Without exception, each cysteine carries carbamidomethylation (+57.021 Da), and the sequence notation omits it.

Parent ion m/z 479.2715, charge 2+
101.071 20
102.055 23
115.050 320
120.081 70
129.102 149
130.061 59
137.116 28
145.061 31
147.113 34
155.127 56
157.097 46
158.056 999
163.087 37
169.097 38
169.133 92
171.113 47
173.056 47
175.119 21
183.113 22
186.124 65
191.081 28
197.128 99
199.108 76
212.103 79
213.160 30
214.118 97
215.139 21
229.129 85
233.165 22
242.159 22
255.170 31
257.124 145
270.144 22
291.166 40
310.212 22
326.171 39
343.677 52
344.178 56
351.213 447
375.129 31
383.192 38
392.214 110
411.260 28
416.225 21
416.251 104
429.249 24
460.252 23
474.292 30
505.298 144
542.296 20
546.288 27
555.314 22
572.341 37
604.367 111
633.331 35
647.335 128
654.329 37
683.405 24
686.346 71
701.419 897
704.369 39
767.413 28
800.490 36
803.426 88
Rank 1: (+43.01)-NVPVITGSK
Reliability: 99%
PTMs: carbamylation on the N-terminus; Calculated monoisotopic mass: 956.5291 Da; Backbone bonds with an ion: 7 of 8; Protein: Prohibitin 1 (PHB1, P35232); Residues: 75-83; Protein's organism: Homo sapiens; Measured neutral mass: 956.528 Da; Order not shown by the fragments: G7-S8
Peak annotations:
m/z 129.102: y(1)-H2O
m/z 130.061: a(1)
m/z 145.061: internal GS
m/z 147.113: y(1)
m/z 158.056: b(1)
m/z 169.133: internal VP-CO
m/z 197.128: internal VP
m/z 213.160: internal VI
m/z 215.139: internal IT
m/z 229.129: a(2)
m/z 257.124: b(2)
m/z 291.166: y(3)
m/z 310.212: internal PVI
m/z 351.213: y(7)++
m/z 392.214: y(4)
m/z 411.260: internal PVIT
m/z 505.298: y(5)
m/z 555.314: internal PVITGS
m/z 604.367: y(6)
m/z 683.405: y(7)-H2O
m/z 701.419: y(7)
m/z 800.490: y(8)

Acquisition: The biological material was derived from Homo sapiens. Sample details: material: cells; strain: 143B.TK- and its rho0 derivative (mixed); method: SILAC labelling, Q Exactive; silac mix: rho0 cells versus parental 143B.TK- cells. The protease here was trypsin. Fragmented using HCD.